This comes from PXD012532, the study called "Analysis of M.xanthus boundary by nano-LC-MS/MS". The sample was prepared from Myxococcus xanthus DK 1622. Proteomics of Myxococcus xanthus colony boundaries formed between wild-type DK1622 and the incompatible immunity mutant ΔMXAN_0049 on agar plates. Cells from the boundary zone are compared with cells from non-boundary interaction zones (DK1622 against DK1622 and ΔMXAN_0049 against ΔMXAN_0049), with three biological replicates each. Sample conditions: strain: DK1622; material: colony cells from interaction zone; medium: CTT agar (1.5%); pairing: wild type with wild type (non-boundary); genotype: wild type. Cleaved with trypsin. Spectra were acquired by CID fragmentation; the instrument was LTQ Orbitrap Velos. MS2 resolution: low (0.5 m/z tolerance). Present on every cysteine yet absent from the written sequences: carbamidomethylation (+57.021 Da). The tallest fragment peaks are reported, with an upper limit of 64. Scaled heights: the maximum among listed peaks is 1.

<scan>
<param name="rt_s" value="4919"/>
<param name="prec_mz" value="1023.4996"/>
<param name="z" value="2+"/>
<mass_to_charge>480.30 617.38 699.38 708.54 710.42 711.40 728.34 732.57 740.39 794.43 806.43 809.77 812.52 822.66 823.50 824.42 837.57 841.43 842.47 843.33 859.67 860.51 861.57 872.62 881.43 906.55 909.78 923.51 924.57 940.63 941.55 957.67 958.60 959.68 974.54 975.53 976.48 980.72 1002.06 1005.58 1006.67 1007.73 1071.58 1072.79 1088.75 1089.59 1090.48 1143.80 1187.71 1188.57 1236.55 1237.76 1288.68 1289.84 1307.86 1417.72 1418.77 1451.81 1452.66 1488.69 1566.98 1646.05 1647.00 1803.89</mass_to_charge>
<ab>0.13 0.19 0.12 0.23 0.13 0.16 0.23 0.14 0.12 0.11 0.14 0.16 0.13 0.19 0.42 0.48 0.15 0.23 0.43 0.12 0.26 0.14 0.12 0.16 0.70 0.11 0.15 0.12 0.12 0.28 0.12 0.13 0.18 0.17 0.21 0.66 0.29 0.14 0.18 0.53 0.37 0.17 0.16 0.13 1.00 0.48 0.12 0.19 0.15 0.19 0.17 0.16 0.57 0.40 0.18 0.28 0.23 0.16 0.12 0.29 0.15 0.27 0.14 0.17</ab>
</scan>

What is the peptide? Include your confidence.
LDVTEAETVLNEDHYGLK
Match probability: 99%
Could also be: none

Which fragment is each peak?
  1088.75 y9
  975.53 y8
  1288.68 y11
  1089.59 y9 13C
  1289.84 y11 13C
  976.48 y8 13C
  1488.69 y13
  1417.72 y12
  1418.77 y12 13C
  841.43 b8-H2O
  617.38 y5
  958.60 b9
  1071.58 b10
  1187.71 y10
  909.78 y16++
  480.30 y4
  740.39 b7-H2O